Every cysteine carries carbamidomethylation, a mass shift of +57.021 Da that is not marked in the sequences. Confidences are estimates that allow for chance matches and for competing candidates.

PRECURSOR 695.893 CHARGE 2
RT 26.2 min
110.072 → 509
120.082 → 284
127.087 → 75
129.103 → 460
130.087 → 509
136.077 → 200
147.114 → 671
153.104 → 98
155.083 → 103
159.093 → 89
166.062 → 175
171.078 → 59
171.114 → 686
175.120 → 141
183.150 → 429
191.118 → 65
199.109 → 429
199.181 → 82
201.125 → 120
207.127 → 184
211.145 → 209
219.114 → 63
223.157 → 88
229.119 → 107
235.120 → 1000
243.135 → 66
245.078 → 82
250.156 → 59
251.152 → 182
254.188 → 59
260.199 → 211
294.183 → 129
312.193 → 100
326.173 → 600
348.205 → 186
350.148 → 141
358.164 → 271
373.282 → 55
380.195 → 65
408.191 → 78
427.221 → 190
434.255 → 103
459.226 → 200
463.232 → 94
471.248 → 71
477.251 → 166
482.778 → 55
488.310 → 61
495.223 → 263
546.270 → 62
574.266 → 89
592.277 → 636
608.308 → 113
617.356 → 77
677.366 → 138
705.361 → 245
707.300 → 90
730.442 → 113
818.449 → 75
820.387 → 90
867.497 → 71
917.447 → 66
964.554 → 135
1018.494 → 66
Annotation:
| m/z | ion |
|---|---|
| 147.114 | y1 +K |
| 260.199 | y2 +I |
| 373.282 | y3 +L |
| 488.310 | y4 +D |
| 617.356 | y5 +E |
| 730.442 | y6 +L |
| 867.497 | y7 +H |
| 434.255 | y7^2 |
| 964.554 | y8 +P |
| 482.778 | y8^2 |
| 199.109 | b2 +TP |
| 312.193 | b3 +L |
| 427.221 | b4 +D |
| 1018.494 | b9 |
| 129.103 | y1-H2O |
| 130.087 | y1-NH3 |
| 294.183 | b3-H2O |
| 171.114 | a2 |
| 326.173 | internal PLD |
| 348.205 | internal PHL |
| 350.148 | internal DPH |
| 358.164 | internal LED |
| 380.195 | internal HLE |
| 463.232 | internal LDPH |
| 471.248 | internal LEDL |
| 477.251 | internal PHLE |
| 495.223 | internal HLED |
| 592.277 | internal PHLED |
| 705.361 | internal PHLEDL |
| 110.072 | immonium H |
Top hit: TPLDPHLEDLIK
Posterior probability: 99%
Next best: nothing close
Formula: C63H103N15O20; Explained intensity: 59%; Source protein: Endophilin-B1 (CSKR_103167, A0A3R7CWF3); Residues: 33-44

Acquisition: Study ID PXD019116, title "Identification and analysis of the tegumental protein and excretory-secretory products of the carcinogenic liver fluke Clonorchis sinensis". The study covers Rattus norvegicus and Clonorchis sinensis. Conditions of this sample: time: adult stage. Proteins were cut into peptides with trypsin. Measurements were performed with LTQ Orbitrap Elite as the instrument.